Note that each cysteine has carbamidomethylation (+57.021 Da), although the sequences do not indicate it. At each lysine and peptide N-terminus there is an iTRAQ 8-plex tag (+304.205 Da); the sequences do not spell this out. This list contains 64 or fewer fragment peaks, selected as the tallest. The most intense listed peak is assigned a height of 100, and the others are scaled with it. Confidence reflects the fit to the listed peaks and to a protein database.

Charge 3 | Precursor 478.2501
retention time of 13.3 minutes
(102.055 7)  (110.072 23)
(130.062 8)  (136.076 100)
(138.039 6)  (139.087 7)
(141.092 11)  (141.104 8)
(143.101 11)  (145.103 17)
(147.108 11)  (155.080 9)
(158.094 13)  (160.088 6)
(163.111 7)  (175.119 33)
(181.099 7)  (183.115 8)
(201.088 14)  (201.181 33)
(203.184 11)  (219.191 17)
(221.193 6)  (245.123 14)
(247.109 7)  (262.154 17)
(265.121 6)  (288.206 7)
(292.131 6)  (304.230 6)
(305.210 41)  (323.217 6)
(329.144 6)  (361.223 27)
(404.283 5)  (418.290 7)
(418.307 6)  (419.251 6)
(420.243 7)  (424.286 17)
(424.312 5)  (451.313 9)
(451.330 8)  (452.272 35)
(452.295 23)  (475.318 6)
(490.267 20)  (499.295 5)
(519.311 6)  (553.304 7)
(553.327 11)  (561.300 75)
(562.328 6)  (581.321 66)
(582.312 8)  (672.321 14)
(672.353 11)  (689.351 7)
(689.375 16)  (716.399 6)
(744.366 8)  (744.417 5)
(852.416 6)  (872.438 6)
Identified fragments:
175.119 → y1 +R
262.154 → y2 +S
361.223 → y3 +V
490.267 → y4 +E
561.300 → y5 +A
689.351 → y6 +Q
852.416 → y7 +Y
581.321 → b2 +FE
872.438 → b4 +YQ
158.094 → y1-NH3
245.123 → y2-NH3
672.321 → y6-NH3
424.286 → a1
553.327 → a2
716.399 → a3
201.088 → int. AE
292.131 → int. YQ
329.144 → int. QAE
102.055 → immonium E
136.076 → immonium Y
Top hit: FEYQAEVSR
Conf.: 99%
Intensity explained: 50%; Neutral mass: 1431.728 Da; Residues the ladder does not order: F1-E2

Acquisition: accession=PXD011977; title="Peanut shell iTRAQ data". This one is from Arachis hypogaea. Recorded for this sample: run type: fraction series; material: shell; extract: high-pH reversed-phase peptide fraction; itraq channels: mixed treatment conditions. Proteolytic enzyme: trypsin. Spectrometer: TripleTOF 5600.